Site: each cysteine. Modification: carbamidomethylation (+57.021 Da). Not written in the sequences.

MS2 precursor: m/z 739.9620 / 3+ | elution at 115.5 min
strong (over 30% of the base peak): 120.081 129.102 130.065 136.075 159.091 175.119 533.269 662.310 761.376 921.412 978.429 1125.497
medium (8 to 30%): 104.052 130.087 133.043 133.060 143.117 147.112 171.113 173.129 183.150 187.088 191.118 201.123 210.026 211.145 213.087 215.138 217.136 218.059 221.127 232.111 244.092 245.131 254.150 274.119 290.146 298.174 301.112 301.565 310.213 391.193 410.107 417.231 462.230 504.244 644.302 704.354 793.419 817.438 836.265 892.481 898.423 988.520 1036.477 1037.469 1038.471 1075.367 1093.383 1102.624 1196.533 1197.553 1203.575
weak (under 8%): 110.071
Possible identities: {"DQGACGSCWAFGCVEAATDR": "99%"}
Modified residues: only the fixed ones
Formula: C89H132N28O33S3
Calculated mass: 2216.8674 Da
Mass error: -1.4 ppm
Intensity explained: 57%
Bond coverage: 14 of 19
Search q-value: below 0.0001
Protein: Cathepsin B-like cysteine proteinase (DPMN_021154, A0A9D4SAV5)
Location: 106-125
Fragment ions: 175.12 (y1); 290.15 (y2); 391.19 (y3); 462.23 (y4); 533.27 (y5); 662.31 (y6); 761.38 (y7); 921.41 (y8); 978.43 (y9); 1125.50 (y10); 1196.53 (y11); 244.09 (b2); 301.11 (b3); 836.27 (b8); 1093.38 (b10); 644.30 (y6-H2O); 1075.37 (b10-H2O); 218.06 (internal-CG); 120.08 (immonium F); 133.04 (immonium C(cam)); 159.09 (immonium W)

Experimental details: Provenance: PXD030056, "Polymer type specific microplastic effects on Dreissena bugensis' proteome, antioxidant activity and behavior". This one is from Dreissena rostriformis bugensis. Conditions of this sample: material: digestive gland. The sample was digested using trypsin. Instrument for these spectra: Q Exactive HF-X.